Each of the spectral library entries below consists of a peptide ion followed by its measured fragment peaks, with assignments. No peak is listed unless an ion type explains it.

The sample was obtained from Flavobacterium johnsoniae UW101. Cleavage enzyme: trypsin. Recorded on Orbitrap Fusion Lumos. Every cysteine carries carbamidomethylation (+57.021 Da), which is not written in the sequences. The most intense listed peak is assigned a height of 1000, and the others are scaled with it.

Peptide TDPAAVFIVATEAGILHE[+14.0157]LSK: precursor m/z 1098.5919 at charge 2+
BEGIN PEAKS
1741.966|90 y(16)+i
1740.975|76 y(16)
1641.902|401 y(15)
1623.898|70 y(15)-H2O
1494.839|279 y(14)
1381.754|672 y(13)
1282.687|626 y(12)
1211.653|341 y(11)
1110.603|154 y(10)
981.564|330 y(9)
910.529|251 y(8)
815.424|259 b(8)
740.425|331 y(6)
702.340|431 b(7)
684.329|101 b(7)-H2O
627.342|647 y(5)
609.331|86 y(5)-H2O
599.351|198 int(PAAVFI)
555.274|534 b(6)
537.264|162 b(6)-H2O
490.284|156 y(4)
486.268|349 int(PAAVF)
456.207|784 b(5)
438.196|223 b(5)-H2O
431.263|97 int(AVFI)
394.207|232 int(LHE[+14.0157])
385.170|186 b(4)
376.196|96 int(LHE[+14.0157]-H2O)
360.227|116 int(VFI)
355.159|171 int(DPAA)
347.227|121 y(3)
339.201|590 int(PAAV)
318.180|80 int(AVF)
284.123|140 int(DPA)
281.123|156 int(HE[+14.0157])
261.159|78 int(FI)
251.149|93 int(LH)
247.143|71 int(VF)
240.133|1000 int(PAA)
234.144|104 y(2)
169.096|428 int(PA)
END PEAKS
Probability correct: 90%

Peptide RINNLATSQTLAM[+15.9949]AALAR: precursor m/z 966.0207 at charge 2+
BEGIN PEAKS
1710.936|29 y(17)-CH4SO
1693.919|19 b(17)-CH4SO+i
1692.930|16 b(17)-CH4SO
1508.804|16 b(15)-CH4SO
1369.768|18 y(14)-CH4SO
1366.733|11 b(13)-CH4SO
1283.697|24 b(12)
1266.672|12 b(12)-NH3
1256.693|53 y(13)-CH4SO
1255.700|23 a(12)
1212.661|26 b(11)
1185.655|46 y(12)-CH4SO
1184.665|27 a(11)
1099.576|28 b(10)
1084.604|27 y(11)-CH4SO
1081.567|16 b(10)-H2O
1071.583|15 a(10)
998.538|16 b(9)
997.573|12 y(10)-CH4SO
970.536|11 a(9)
957.512|18 parent-NH3^2
934.023|1000 parent-CH4SO^2
869.513|13 y(9)-CH4SO
783.441|23 b(7)
682.395|24 b(6)
665.370|12 b(6)-NH3
642.354|10 b(12)^2
611.357|12 b(5)
597.831|14 b(11)-H2O^2
583.364|16 a(5)
550.294|22 b(10)^2
541.288|26 b(10)-H2O^2
501.311|20 y(5)
498.276|12 b(4)
481.249|20 b(4)-NH3
430.275|13 y(4)
384.233|13 b(3)
342.211|14 y(3)-NH3
229.128|14 y(2)-NH3
175.118|76 y(1)
158.091|12 y(1)-NH3
157.107|14 y(1)-H2O
END PEAKS
Probability correct: 99%

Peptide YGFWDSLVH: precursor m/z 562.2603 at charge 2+
BEGIN PEAKS
960.459|128 y(8)
756.364|257 y(6)
570.285|318 y(5)
455.256|124 y(4)
452.222|113 y(7)^2
389.145|114 int(WDS)
255.145|263 y(2)
221.091|194 b(2)
193.096|148 a(2)
159.091|294 imm W
156.076|768 y(1)
136.075|791 imm Y
120.080|1000 imm F
110.070|180 imm H
END PEAKS
Probability correct: 99%

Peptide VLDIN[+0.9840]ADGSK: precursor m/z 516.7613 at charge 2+
BEGIN PEAKS
933.448|224 y(9)
820.365|1000 y(8)
705.338|350 y(7)
592.256|624 y(6)
477.228|229 y(5)
406.191|119 y(4)
328.186|236 b(3)
291.165|361 y(3)
213.159|308 b(2)
185.164|871 a(2)
147.112|162 y(1)
129.102|185 y(1)-H2O
END PEAKS
Probability correct: 99%

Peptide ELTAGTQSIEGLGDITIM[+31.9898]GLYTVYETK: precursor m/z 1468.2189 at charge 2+
BEGIN PEAKS
1735.837|281 y(15)
1678.806|83 y(14)
1563.788|176 y(13)
1450.706|372 y(12)
1349.658|253 y(11)
1236.573|413 y(10)
1073.544|362 y(9)
903.442|571 y(7)
883.448|168 b(9)-H2O
788.375|173 b(8)
770.364|412 b(8)-H2O
740.379|676 y(6)
701.345|115 b(7)
683.334|195 b(7)-H2O
639.332|358 y(5)
555.275|305 b(6)-H2O
540.265|1000 y(4)
454.228|219 b(5)-H2O
397.206|229 b(4)-H2O
394.159|98 int(YET)
377.202|144 y(3)
359.191|296 y(3)-H2O
344.180|125 b(3)
334.141|145 int(IM[+31.9898]G)
331.159|92 int(TAGT)
326.170|310 b(3)-H2O
293.112|175 int(YE)
248.160|522 y(2)
243.133|186 b(2)
230.149|90 y(2)-H2O
230.113|190 int(TQ)
215.138|156 a(2)
212.102|94 int(TQ-H2O)
END PEAKS
Probability correct: 90%